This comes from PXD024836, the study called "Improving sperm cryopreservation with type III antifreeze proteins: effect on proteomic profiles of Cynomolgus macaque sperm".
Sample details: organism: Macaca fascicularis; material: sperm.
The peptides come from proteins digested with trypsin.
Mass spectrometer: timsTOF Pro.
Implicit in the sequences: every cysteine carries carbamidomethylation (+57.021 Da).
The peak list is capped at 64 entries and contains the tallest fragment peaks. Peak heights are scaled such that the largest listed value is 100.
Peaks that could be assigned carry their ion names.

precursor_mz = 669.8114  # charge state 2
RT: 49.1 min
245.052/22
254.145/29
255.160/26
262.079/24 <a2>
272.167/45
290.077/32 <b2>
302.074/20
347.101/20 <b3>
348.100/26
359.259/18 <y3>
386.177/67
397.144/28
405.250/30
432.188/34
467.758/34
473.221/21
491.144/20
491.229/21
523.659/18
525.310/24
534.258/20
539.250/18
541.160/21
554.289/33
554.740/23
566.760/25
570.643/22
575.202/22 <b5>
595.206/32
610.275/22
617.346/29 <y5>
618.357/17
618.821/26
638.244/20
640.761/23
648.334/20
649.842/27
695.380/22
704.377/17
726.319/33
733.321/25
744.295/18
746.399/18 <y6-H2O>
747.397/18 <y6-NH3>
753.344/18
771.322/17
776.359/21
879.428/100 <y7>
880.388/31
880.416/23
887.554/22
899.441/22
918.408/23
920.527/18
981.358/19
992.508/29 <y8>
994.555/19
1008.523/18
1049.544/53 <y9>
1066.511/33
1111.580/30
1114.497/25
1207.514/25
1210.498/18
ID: CEGIDFEEIVK [high]
Formula: C58H91N13O21S; Theoretical neutral mass: 1337.6173 Da; Precursor mass error: -6.8 ppm; Matched intensity: 22%; Backbone bonds with an ion: 6 of 10; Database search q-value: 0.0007